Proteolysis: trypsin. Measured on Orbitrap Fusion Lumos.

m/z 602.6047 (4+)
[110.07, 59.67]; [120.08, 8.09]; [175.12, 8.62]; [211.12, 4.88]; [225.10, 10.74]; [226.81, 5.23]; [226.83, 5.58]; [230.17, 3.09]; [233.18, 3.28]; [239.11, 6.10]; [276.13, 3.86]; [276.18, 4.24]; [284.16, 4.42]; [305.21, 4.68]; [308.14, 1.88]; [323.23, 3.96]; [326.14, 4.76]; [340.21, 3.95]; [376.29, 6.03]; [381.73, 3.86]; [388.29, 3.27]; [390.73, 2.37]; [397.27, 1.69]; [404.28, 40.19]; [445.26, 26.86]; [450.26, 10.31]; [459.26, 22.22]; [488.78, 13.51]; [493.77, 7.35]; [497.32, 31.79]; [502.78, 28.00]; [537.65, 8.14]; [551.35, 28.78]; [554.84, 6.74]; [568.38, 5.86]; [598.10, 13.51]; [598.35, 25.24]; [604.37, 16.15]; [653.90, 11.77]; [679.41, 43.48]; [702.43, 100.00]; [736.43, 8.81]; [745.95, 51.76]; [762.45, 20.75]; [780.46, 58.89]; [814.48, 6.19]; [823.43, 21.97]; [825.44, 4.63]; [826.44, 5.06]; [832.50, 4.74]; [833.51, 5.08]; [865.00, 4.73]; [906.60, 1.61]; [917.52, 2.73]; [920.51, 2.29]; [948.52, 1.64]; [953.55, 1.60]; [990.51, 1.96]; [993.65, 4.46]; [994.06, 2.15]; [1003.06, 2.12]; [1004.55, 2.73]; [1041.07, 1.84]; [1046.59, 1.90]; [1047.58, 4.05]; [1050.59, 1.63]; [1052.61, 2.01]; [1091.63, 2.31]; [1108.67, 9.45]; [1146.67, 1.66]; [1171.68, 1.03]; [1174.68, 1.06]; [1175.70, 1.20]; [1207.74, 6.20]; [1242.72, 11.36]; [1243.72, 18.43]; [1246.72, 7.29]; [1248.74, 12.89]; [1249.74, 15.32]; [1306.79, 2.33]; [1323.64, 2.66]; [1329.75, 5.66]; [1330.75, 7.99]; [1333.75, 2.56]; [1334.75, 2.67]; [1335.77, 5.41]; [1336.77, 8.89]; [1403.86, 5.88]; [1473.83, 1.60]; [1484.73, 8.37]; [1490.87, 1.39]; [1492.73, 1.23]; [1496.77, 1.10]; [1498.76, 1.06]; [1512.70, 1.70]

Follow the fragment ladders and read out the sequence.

For precursor m/z 602.6047 and charge 4+: neutral mass 2406.390 Da.

y ions read from the C-terminal end; the starting point is water plus a proton (19.018):
y1 175.12: +156.10 = R
y? 906.60: +731.48 = an open gap
y? 993.65: +87.05 = S
y? 1108.67: +115.02 = D
y? 1207.74: +99.07 = V
y? 1306.79: +99.05 = V
y? 1403.86: +97.07 = P
Whole peptide (MH+) minus the last y ion: 1003.54 = an open gap

From the N-terminus, the b series, with one proton (1.007) as its origin:
b1 404.28: +403.27 = V with the terminal +304.21
b2 551.35: +147.07 = F
b3 679.41: +128.06 = Q
b4 780.46: +101.05 = T
b5 917.52: +137.06 = H
b6 1004.55: +87.03 = S

The steps fix [+304.2071]-VFQTHSPVVDS<731.48>R, where a mass stands for residues that they leave open.

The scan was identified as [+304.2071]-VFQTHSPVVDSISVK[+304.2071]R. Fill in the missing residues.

731.48 Da is ISVK[+304.2071], whose residues add up to 731.487.
The whole peptide comes to 2406.388 Da, against 2406.390 measured.

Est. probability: 0.99
Fragment assignments: 110.07 -> imm(H), 120.08 -> imm(F), 175.12 -> y1, 211.12 -> int(TH-CO), 225.10 -> int(HS), 239.11 -> int(TH), 276.13 -> int(FQ), 284.16 -> int(SPV), 305.21 -> tag ion, 308.14 -> int(THS-H2O), 326.14 -> int(THS), 376.29 -> a1, 397.27 -> y4++, 404.28 -> b1, 450.26 -> b5-H2O++, 459.26 -> b5++, 493.77 -> b6-H2O++, 497.32 -> y6++, 502.78 -> b6++, 551.35 -> b2, 554.84 -> y7++, 598.10 -> precursor-H2O++++, 598.35 -> precursor-NH3++++, 604.37 -> y8++, 653.90 -> y9++, 679.41 -> b3, 702.43 -> y10++, 745.95 -> y11++, 762.45 -> b4-H2O, 780.46 -> b4, 814.48 -> y12++, 865.00 -> y13++, 906.60 -> y5, 917.52 -> b5, 920.51 -> y14-NH3++, 993.65 -> y6, 994.06 -> y15-NH3++, 1004.55 -> b6, 1091.63 -> y7-NH3, 1108.67 -> y7, 1207.74 -> y8, 1306.79 -> y9, 1403.86 -> y10